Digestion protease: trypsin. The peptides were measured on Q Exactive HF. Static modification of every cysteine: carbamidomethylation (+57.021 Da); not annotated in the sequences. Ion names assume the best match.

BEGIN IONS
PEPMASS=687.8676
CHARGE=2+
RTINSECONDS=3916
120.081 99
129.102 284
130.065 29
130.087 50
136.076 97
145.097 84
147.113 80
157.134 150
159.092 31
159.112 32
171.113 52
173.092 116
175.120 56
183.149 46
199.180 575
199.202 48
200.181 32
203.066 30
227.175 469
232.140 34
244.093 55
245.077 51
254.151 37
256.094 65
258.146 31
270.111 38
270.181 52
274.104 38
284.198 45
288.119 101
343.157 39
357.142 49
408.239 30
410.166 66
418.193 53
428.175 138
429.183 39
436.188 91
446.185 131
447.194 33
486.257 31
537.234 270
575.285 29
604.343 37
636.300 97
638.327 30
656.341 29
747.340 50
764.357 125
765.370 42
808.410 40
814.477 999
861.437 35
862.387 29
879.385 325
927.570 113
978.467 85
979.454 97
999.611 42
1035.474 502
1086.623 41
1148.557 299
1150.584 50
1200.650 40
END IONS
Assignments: 199.180 is a2, 1035.474 is y9, 227.175 is b2, 879.385 is y7, 1148.557 is y10, 129.102 is y1-H2O, 537.234 is y4, 764.357 is y6, 636.300 is y5, 436.188 is y3, 147.113 is y1, 244.093 is internal-DQ, 171.113 is internal-LG, 270.181 is internal-LGV, 130.087 is y1-NH3, 747.340 is y6-NH3, 284.198 is internal-LLG, 258.146 is y2-H2O
Leading candidate: LLLGVDQVTCEK 0.99
Molecular formula: C59H103N15O20S
Calculated monoisotopic mass: 1373.7225 Da
Intensity explained: 49%
Bonds covered: 8 of 11
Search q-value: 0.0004